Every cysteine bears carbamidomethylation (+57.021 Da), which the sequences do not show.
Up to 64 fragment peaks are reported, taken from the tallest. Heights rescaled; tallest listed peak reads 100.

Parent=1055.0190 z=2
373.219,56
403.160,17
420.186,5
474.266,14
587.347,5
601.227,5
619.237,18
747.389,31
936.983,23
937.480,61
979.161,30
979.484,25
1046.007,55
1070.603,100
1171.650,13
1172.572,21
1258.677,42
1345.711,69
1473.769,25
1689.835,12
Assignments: 373.219 -> y3+ +PTR | 474.266 -> y4+ +T | 587.347 -> y5+ +L | 1070.603 -> y9+ | 1171.650 -> y10+ +T | 1258.677 -> y11+ +S | 1345.711 -> y12+ +S | 1473.769 -> y13+ +Q | 1689.835 -> y15+ +DT | 420.186 -> b3+ +QYQ | 403.160 -> b3-NH3+ | 619.237 -> b5-NH3+ | 1046.007 -> precursor-H2O++
Peptide: QYQDTQSSTPLLCLTPTR (99%)
Precursor mass error: +1.2 ppm
Share of listed intensity explained: 69%
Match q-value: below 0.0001
Protein: Aldolase/synthase (PP_1791, Q88LY5)
Observed mass: 2108.023 Da

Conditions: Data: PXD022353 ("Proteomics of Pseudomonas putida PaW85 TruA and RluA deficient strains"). Source species: Pseudomonas putida KT2440. Sample details: strain: PaW85 (KT2440 isogenic); material: whole cells; genotype: rluA deletion; medium: M9 glucose + casamino acids; time: mid-log phase. Digestion of the proteins employed trypsin. Measurements were performed with LTQ Orbitrap XL as the instrument.